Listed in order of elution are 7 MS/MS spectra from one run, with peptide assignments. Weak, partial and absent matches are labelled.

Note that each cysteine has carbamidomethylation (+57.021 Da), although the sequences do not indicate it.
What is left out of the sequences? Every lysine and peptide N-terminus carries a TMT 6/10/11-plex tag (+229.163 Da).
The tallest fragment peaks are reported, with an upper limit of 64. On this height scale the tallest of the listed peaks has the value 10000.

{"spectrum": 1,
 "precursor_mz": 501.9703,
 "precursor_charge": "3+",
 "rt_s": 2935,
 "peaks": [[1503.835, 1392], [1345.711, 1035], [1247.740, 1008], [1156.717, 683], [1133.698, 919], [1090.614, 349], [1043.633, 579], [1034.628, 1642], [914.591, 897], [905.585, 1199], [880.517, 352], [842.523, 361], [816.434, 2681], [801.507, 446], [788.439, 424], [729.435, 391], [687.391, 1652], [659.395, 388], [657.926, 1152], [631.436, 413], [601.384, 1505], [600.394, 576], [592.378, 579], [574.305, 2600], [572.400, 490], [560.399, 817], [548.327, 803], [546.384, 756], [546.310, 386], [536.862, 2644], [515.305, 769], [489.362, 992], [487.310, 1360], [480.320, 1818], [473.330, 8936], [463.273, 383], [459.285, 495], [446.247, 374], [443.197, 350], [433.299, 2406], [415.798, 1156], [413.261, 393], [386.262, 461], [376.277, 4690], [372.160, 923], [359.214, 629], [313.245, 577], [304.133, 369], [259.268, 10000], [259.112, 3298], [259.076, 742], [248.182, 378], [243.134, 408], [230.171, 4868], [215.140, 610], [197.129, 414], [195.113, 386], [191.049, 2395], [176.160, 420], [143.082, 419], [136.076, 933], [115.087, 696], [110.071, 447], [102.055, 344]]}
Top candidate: ESQLELTPK isolated at M+1, 0.99
Bond coverage: 7 of 8
Species: Bacillus subtilis
Measured neutral mass: 1502.889 Da (M+1 peak)
Ions assigned:
y1	376.28
y2	473.33
b1	359.21
b2	446.25
b3	574.31
b4	687.39
b5	816.43
a3	546.31
a4	659.40
a5	788.44
imm(E)	102.06
cleaved tag	230.17

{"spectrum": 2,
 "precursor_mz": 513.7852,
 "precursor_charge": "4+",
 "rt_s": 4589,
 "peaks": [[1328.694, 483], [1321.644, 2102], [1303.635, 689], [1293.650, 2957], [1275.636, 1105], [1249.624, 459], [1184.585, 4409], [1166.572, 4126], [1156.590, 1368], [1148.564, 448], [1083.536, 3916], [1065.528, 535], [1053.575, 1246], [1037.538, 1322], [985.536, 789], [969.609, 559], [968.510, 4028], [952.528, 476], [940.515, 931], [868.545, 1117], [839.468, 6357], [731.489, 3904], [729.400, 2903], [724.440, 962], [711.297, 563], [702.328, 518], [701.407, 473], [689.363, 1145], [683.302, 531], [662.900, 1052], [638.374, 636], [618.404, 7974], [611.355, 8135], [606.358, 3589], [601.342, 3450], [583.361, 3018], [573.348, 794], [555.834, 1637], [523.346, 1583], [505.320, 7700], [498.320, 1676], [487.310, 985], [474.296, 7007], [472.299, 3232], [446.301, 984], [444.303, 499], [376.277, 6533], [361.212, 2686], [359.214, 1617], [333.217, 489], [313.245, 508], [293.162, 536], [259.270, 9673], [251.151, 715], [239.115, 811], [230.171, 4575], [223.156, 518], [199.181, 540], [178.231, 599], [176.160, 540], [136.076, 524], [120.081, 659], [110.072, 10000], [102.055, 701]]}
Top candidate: MLHLDEN[Deamidated]THLIEK, 0.50 / MIHLDEN[Deamidated]THLIEK, 0.50
Measured neutral mass: 2051.112 Da
Ions assigned (first sequence):
y1	376.28
y2	505.32
y3	618.40
y4	731.49
y5	868.55
y9	1328.69
b1	361.21
b2	474.30
b3	611.36
b4	724.44
b5	839.47
b6	968.51
b7	1083.54
b8	1184.59
b9	1321.64
y2-H2O	487.31
b7-H2O	1065.53
b8-H2O	1166.57
b9-H2O	1303.64
a1	333.22
a2	446.30
a3	583.36
a6	940.52
a8	1156.59
a9	1293.65
internal LH-CO	223.16
internal TH	239.12
internal LH	251.15
imm(E)	102.06
imm(H)	110.07
cleaved tag	230.17

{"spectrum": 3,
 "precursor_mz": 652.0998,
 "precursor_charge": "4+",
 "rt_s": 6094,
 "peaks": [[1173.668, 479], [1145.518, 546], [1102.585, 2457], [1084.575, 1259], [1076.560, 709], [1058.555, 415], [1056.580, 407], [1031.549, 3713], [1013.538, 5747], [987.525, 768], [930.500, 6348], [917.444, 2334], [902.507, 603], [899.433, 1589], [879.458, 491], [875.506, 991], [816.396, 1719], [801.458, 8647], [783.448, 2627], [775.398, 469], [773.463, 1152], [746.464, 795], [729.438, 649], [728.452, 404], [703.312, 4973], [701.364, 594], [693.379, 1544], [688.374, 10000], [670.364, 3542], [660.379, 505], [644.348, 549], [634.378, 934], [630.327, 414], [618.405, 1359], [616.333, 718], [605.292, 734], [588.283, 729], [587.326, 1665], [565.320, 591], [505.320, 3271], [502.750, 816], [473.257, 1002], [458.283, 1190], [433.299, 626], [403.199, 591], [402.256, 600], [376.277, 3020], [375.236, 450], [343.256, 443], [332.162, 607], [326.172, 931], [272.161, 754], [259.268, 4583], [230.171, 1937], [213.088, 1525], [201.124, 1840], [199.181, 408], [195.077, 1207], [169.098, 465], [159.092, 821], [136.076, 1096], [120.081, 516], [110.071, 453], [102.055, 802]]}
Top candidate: GAN[Deamidated]DDITPAYALNALEQIEK, 0.95
Precursor mass error: +0.5 ppm
Bond coverage: 11 of 19
Species: Bacillus subtilis
Measured neutral mass: 2604.370 Da
Ions assigned:
y1	376.28
y2	505.32
y3	618.41
y4	746.46
y5	875.51
y8	1173.67
b3	473.26
b4	588.28
b5	703.31
b6	816.40
b7	917.44
y4-H2O	728.45
y4-NH3	729.44
y17-NH3++	1058.56
b7-H2O	899.43
internal PAY	332.16
internal PAYA	403.20
internal PAYALN	630.33
imm(E)	102.06
imm(Y)	136.08
cleaved tag	230.17

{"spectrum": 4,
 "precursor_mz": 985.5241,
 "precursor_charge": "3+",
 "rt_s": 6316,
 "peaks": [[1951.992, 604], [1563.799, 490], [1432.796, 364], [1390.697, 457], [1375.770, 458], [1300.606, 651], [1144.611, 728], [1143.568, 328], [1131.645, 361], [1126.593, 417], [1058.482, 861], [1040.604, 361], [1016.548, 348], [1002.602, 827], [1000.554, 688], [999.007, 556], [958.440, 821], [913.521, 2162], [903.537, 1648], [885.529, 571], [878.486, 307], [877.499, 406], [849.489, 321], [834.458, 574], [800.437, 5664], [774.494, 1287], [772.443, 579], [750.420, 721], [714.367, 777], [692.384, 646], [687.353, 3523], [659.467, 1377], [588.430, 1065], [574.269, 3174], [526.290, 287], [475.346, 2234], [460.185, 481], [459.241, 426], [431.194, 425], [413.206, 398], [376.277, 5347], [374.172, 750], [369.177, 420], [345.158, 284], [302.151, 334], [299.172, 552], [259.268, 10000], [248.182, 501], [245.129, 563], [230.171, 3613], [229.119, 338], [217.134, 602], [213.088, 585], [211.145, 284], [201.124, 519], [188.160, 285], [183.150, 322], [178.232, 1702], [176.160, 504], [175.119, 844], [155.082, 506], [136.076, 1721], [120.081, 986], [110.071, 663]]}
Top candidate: NDDIIISSGYTIGPFEVEDALVK isolated at M+1, 0.90
Bond coverage: 17 of 22
Species: Bacillus subtilis
Measured neutral mass: 2953.550 Da (M+1 peak)
Ions assigned:
y1	376.28
y2	475.35
y3	588.43
y4	659.47
y5	774.49
y6	903.54
y7	1002.60
y8	1131.65
y10	1375.77
y11	1432.80
b2	459.24
b3	574.27
b4	687.35
b5	800.44
b6	913.52
b7	1000.55
b9	1144.61
b16	1951.99
y6-H2O	885.53
b9-H2O	1126.59
b11-H2O	1390.70
a5	772.44
internal GP	155.08
internal IS	201.12
internal PF-CO	217.13
internal DI	229.12
internal PF	245.13
internal GPF	302.15
internal PFE	374.17
internal GPFE	431.19
imm(F)	120.08
imm(Y)	136.08
cleaved tag	230.17

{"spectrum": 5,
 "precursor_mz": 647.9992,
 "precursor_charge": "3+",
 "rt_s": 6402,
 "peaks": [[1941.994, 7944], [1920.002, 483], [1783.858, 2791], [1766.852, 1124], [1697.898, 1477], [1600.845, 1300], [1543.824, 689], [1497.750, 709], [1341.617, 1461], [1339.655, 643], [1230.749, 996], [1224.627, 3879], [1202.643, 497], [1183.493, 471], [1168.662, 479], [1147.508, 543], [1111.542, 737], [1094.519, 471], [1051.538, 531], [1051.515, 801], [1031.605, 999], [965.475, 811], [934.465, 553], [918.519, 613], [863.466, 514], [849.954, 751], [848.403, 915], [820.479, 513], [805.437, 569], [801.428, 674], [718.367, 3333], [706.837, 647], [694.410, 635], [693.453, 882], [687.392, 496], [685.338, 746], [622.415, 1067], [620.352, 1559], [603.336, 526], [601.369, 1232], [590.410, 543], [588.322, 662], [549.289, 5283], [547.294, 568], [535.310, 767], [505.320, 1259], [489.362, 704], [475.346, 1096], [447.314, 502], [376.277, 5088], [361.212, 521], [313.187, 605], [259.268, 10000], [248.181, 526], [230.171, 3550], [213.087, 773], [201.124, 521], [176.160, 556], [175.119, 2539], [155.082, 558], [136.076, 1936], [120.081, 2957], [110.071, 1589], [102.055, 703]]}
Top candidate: MLEDLPEFDALLER with a sodium ion in place of a proton (+21.982 Da); the site is not settled, 0.90
Species: Bacillus subtilis
Measured neutral mass: 1940.976 Da
Ions assigned:
y1	175.12
y5	601.37
y7	863.47
y9	1111.54
y10	1224.63
y11	1339.66
b1	361.21
b3	603.34
b4	718.37
b9	1341.62
y9-NH3	1094.52
precursor	1941.99
imm(E)	102.06
imm(F)	120.08
cleaved tag	230.17

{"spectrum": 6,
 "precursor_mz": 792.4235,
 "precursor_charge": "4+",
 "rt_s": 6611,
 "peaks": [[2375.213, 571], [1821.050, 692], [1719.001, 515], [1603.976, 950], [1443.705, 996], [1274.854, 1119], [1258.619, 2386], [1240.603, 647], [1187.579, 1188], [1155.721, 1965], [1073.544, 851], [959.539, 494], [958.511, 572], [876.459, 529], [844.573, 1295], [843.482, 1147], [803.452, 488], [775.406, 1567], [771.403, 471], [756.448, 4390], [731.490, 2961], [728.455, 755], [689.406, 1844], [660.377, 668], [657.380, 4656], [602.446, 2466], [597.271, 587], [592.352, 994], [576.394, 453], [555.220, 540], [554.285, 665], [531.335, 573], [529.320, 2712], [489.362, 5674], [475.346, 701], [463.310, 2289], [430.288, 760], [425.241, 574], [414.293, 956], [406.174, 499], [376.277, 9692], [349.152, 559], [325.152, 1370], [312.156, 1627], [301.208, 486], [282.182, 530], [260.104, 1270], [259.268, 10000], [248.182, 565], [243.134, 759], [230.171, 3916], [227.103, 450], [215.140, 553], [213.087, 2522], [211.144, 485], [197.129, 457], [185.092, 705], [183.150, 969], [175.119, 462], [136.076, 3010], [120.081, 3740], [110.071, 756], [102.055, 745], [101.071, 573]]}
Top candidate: AIDQVSN[Deamidated]DNAQGEYYLPDVIEILK, 0.95
Precursor mass error: +5.1 ppm
Bond coverage: 17 of 23
Species: Bacillus subtilis
Measured neutral mass: 3165.665 Da
Ions assigned:
y1	376.28
y2	489.36
y3	602.45
y4	731.49
y5	844.57
y8	1155.72
b1	301.21
b2	414.29
b3	529.32
b4	657.38
b5	756.45
b6	843.48
b7	958.51
b8	1073.54
b9	1187.58
b10	1258.62
b12	1443.71
b10-H2O	1240.60
a5	728.46
internal LP-CO	183.15
internal PD-CO	185.09
internal LP	211.14
internal PD	213.09
internal IE-CO	215.14
internal IE	243.13
internal PDV	312.16
internal LPDV	425.24
internal PDVIE	554.29
imm(Q)	101.07
imm(E)	102.06
imm(Y)	136.08
cleaved tag	230.17

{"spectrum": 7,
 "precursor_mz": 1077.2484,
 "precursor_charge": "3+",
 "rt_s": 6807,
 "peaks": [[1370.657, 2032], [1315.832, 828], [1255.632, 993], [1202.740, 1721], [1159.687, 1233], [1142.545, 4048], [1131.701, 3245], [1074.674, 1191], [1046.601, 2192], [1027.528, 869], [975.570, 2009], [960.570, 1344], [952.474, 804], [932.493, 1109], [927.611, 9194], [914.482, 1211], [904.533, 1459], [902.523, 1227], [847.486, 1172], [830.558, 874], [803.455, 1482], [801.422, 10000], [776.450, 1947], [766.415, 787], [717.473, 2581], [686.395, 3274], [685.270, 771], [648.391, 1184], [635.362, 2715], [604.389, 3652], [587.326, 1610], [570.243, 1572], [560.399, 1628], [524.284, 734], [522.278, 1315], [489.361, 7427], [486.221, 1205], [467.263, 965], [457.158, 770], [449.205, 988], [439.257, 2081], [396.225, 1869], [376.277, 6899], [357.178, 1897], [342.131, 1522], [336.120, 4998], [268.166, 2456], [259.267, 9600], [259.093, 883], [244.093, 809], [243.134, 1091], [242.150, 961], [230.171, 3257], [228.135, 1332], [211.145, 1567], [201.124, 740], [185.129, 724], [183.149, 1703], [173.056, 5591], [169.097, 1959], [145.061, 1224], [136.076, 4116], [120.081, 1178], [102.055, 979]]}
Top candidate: EEVVDPEDIDMLQDLVLAATNEALK isolated at M+1, 0.90
Bond coverage: 14 of 24
Species: Bacillus subtilis
Measured neutral mass: 3228.723 Da (M+1 peak)
Ions assigned:
y1	376.28
y2	489.36
y3	560.40
y6	904.53
y7	975.57
y8	1046.60
y9	1159.69
b3	587.33
b4	686.40
b5	801.42
b7	1027.53
b8	1142.55
b9	1255.63
b10	1370.66
internal DPE	342.13
internal LQD	357.18
internal DPED	457.16
internal PEDID	570.24
imm(E)	102.06
cleaved tag	230.17

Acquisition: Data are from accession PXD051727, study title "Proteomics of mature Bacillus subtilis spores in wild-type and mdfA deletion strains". Sample from Bacillus subtilis PY79. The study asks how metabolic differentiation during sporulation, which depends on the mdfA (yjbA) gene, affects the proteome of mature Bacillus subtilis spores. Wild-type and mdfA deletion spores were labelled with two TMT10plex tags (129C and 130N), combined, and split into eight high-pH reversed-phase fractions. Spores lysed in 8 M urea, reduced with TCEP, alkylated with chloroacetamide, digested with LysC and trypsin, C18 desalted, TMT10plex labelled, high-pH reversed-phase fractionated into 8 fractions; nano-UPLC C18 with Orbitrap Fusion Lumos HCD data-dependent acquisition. The sample: strain: PY79; material: mature spores; extract: high pH reversed-phase peptide fraction; fraction: 3. Proteins were subjected to digestion with trypsin.